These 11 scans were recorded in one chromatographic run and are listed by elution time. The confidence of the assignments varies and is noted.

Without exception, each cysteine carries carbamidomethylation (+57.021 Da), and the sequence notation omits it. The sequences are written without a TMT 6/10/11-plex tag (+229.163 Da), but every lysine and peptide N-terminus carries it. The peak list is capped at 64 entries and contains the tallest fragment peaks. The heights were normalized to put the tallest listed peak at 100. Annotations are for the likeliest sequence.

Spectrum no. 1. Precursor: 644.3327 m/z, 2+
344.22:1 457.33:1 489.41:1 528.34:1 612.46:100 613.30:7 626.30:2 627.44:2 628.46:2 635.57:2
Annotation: no assignments
Peptide matches:
- YAAM[Oxidation]TTSAAR 0.55

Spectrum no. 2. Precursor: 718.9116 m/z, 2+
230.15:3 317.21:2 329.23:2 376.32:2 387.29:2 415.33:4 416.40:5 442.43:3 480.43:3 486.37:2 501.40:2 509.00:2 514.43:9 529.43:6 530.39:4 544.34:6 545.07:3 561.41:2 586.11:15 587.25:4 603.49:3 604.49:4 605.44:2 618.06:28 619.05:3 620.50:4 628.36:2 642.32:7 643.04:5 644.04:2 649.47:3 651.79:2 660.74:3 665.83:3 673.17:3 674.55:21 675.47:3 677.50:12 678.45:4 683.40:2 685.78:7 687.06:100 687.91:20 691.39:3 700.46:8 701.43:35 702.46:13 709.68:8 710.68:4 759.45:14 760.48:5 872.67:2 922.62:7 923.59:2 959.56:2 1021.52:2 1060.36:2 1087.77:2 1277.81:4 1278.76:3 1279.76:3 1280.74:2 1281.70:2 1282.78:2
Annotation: {"376.32": "y1", "416.40": "b2", "544.34": "y3-NH3", "561.41": "y3", "759.45": "y5", "760.48": "y5 isotope", "922.62": "y6", "923.59": "y6 isotope"}
Peptide matches:
- GQ[Deamidated]VYPTGQK 0.15
- GQVYPTGQK via the M+1 peak 0.15

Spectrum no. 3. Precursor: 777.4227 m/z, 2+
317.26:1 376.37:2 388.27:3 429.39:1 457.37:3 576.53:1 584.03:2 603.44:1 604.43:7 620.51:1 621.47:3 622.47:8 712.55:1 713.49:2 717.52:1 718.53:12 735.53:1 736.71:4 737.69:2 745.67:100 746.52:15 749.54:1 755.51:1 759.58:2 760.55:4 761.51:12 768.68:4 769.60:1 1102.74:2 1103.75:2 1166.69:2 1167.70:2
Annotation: {"388.27": "b2", "457.37": "a3", "768.68": "p-H2O 2+", "1166.69": "y8", "1167.70": "y8 isotope"}
Peptide matches:
- SAPGNVM[Oxidation]FEK 0.45

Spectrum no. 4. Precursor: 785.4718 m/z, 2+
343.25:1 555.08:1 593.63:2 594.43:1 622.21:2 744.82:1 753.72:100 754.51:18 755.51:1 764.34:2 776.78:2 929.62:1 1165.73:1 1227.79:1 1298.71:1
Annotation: no assignments
Peptide matches:
- IGQLNAIM[Oxidation]VIPR 0.90
Monoisotopic mass: 1568.9275 Da

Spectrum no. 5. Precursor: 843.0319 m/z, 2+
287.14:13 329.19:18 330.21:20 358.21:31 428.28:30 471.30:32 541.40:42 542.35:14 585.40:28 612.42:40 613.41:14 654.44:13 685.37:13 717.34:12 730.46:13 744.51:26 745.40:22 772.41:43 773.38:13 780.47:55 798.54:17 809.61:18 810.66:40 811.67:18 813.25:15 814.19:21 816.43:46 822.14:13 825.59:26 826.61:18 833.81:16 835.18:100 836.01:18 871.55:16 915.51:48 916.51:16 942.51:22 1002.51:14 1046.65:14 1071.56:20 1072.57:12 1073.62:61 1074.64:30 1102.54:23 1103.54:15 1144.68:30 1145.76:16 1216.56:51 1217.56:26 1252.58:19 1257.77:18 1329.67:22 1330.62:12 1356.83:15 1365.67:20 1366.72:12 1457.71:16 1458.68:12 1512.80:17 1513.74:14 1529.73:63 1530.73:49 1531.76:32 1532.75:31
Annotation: {"329.19": "b1", "358.21": "y1-H2O", "428.28": "b2", "541.40": "b3", "542.35": "b3 isotope", "612.42": "b4", "613.41": "b4 isotope", "871.55": "y6-H2O", "1073.62": "y8", "1074.64": "y8 isotope", "1144.68": "y9", "1145.76": "y9 isotope", "1257.77": "y10", "1356.83": "y11"}
Peptide matches:
- VVIAPSLLTEGK 0.30

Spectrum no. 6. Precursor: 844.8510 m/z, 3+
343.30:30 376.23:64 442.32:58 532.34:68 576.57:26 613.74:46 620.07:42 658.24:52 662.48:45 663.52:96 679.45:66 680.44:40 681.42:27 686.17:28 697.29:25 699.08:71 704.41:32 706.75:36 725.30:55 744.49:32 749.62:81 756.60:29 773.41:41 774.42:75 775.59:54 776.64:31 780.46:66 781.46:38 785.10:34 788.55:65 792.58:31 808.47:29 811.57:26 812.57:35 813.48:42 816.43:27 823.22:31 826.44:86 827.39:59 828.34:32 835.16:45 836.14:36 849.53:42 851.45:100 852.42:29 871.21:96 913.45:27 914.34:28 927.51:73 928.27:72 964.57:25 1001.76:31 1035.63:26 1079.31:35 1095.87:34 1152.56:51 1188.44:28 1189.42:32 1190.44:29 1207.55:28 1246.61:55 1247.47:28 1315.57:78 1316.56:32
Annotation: {"343.30": "b1", "376.23": "y1", "532.34": "y3", "663.52": "b9 2+", "679.45": "y4", "699.08": "b10 2+", "749.62": "b11 2+", "785.10": "b12 2+", "792.58": "y5", "849.53": "y6", "871.21": "b14 2+", "927.51": "b15 2+", "964.57": "y7", "1035.63": "y8", "1079.31": "b18 2+", "1095.87": "y18 2+", "1207.55": "y10"}
Peptide matches:
- IGASKPTLVATADGLFGVK 0.99
Monoisotopic mass: 2531.5295 Da

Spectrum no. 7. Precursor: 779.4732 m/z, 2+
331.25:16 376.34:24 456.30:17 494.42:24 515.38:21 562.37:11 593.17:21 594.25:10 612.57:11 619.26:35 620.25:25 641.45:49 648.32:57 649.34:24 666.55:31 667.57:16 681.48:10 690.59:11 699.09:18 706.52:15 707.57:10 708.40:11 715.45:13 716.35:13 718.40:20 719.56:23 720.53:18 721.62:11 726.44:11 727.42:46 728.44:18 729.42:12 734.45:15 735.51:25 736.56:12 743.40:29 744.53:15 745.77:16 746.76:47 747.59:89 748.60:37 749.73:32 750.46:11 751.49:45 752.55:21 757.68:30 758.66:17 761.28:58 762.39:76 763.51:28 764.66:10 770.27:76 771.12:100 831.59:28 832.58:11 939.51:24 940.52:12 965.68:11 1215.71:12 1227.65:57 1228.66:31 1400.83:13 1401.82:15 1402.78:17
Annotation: {"331.25": "b1", "376.34": "y1", "562.37": "y2", "612.57": "b4", "619.26": "y3", "718.40": "y4", "727.42": "b5", "728.44": "b5 isotope", "770.27": "p-H2O 2+", "831.59": "y5", "832.58": "y5 isotope", "939.51": "b7", "940.52": "b7 isotope", "1227.65": "y9", "1228.66": "y9 isotope"}
Peptide matches:
- TPLAN[Deamidated]IVGWK 0.95
Monoisotopic mass: 1556.9332 Da

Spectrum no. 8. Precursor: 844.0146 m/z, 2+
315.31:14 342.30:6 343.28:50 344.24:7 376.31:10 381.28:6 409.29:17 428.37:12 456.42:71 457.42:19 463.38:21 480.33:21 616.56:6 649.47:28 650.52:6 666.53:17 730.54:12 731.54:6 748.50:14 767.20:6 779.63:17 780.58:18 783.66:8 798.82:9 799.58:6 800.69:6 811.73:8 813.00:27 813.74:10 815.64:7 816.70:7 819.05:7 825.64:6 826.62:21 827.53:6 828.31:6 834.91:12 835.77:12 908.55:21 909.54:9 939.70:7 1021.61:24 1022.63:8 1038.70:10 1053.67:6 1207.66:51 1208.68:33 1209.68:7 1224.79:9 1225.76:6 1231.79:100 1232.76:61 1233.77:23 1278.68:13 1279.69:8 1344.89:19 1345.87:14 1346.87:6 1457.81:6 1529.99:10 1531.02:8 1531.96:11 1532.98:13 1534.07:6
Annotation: {"315.31": "a1", "343.28": "b1", "376.31": "y1", "428.37": "a2", "456.42": "b2", "457.42": "b2 isotope", "463.38": "y2", "616.56": "y9 2+", "649.47": "y4", "650.52": "y4 isotope", "666.53": "b4", "730.54": "y5-H2O", "748.50": "y5", "779.63": "b5", "834.91": "p-H2O 2+", "908.55": "y6", "909.54": "y6 isotope", "939.70": "b6", "1021.61": "y7", "1022.63": "y7 isotope", "1038.70": "b7", "1224.79": "b9", "1225.76": "b9 isotope", "1231.79": "y9", "1232.76": "y9 isotope", "1344.89": "y10", "1345.87": "y10 isotope"}
Peptide matches:
- LLPILCVGESK 0.99
Monoisotopic mass: 1686.0156 Da

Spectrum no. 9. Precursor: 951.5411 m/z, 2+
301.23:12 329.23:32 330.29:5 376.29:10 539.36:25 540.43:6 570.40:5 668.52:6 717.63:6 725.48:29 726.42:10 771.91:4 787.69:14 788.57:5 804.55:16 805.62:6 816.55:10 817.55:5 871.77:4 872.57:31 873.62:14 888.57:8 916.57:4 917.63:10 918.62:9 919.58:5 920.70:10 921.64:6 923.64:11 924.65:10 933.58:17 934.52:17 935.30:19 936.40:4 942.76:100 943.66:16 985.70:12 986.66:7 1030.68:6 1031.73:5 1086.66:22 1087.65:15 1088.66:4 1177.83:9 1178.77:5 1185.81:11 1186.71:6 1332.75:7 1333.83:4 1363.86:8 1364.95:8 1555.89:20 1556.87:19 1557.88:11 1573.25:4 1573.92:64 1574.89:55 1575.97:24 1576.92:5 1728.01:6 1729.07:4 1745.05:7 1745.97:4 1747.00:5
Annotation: {"301.23": "a1", "329.23": "b1", "376.29": "y1", "539.36": "y2", "540.43": "y2 isotope", "570.40": "b3", "668.52": "y3", "717.63": "b4", "725.48": "y4", "726.42": "y4 isotope", "787.69": "y11 2+", "816.55": "b5", "817.55": "b5 isotope", "872.57": "y5", "873.62": "y5 isotope", "917.63": "b6", "942.76": "p-H2O 2+", "985.70": "y6", "986.66": "y6 isotope", "1030.68": "b7", "1031.73": "b7 isotope", "1086.66": "y7", "1087.65": "y7 isotope", "1177.83": "b8", "1178.77": "b8 isotope", "1185.81": "y8", "1186.71": "y8 isotope", "1332.75": "y9", "1333.83": "y9 isotope", "1363.86": "b10", "1364.95": "b10 isotope", "1555.89": "y11-H2O", "1573.92": "y11", "1574.89": "y11 isotope"}
Peptide matches:
- VP[Oxidation]QFVTLFGEYK 0.75

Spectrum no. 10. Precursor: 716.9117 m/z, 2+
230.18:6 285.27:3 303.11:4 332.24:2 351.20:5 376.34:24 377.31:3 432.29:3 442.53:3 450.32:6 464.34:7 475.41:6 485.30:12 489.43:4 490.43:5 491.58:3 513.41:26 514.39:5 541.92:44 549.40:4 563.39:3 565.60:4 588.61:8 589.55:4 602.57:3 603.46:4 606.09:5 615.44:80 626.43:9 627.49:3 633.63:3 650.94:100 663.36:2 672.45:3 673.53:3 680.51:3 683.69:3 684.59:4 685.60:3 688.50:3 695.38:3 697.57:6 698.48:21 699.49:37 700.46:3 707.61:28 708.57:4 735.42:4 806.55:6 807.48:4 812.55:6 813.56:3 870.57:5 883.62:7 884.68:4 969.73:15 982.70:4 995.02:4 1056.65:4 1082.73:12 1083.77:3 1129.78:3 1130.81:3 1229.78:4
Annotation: {"351.20": "y3", "464.34": "y4", "485.30": "b3", "563.39": "y5", "684.59": "b5", "870.57": "b6", "969.73": "b7", "1082.73": "b8", "1083.77": "b8 isotope", "1229.78": "b9"}
Peptide matches:
- AIAAQWVLFAN 0.90
Monoisotopic mass: 1431.8077 Da

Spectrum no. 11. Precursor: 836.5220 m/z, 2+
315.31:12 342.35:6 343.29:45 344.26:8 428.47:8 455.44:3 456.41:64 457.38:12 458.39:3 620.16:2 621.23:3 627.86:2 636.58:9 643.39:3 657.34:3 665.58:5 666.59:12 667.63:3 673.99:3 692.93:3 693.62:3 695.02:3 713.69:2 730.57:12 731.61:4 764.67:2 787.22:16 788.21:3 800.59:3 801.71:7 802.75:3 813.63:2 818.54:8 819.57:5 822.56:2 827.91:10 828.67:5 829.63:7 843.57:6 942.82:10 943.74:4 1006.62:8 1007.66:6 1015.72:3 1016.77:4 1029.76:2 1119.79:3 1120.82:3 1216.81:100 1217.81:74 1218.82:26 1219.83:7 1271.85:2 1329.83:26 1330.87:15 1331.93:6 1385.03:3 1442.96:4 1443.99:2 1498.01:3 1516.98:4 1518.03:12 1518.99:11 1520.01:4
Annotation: {"315.31": "a1", "343.29": "b1", "428.47": "a2", "456.41": "b2", "457.38": "b2 isotope", "643.39": "y5", "665.58": "y11 2+", "666.59": "b4", "667.63": "b4 isotope", "730.57": "y6", "731.61": "y6 isotope", "801.71": "a5", "827.91": "p-H2O 2+", "829.63": "b5", "843.57": "y7", "942.82": "b6", "943.74": "b6 isotope", "1006.62": "y8", "1007.66": "y8 isotope", "1029.76": "b7", "1119.79": "y9", "1120.82": "y9 isotope", "1216.81": "y10", "1217.81": "y10 isotope", "1271.85": "b9", "1329.83": "y11", "1330.87": "y11 isotope", "1385.03": "b10", "1498.01": "b11"}
Peptide matches:
- LLPLYLSNQLLR 0.99
Monoisotopic mass: 1671.0286 Da

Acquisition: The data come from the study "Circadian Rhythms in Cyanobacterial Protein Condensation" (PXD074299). organism=Synechococcus elongatus PCC 7942 = FACHB-805. The study asks how the circadian clock controls glycogen metabolism in the cyanobacterium Synechococcus elongatus PCC 7942, focusing on rhythmic condensation of glycogen synthase GlgA. Cells collected at dawn and dusk were separated into insoluble pellet and soluble supernatant fractions, and their proteomes were compared by TMT-labelled quantitative proteomics. Recorded for this sample: strain: PCC 7942; time: dusk; extract: insoluble pellet fraction. The digest was prepared with trypsin. The peptide ions were fragmented by CID; the mass spectrometer was Orbitrap Fusion Lumos. Fragment masses are of low resolution, good to about 0.5 m/z.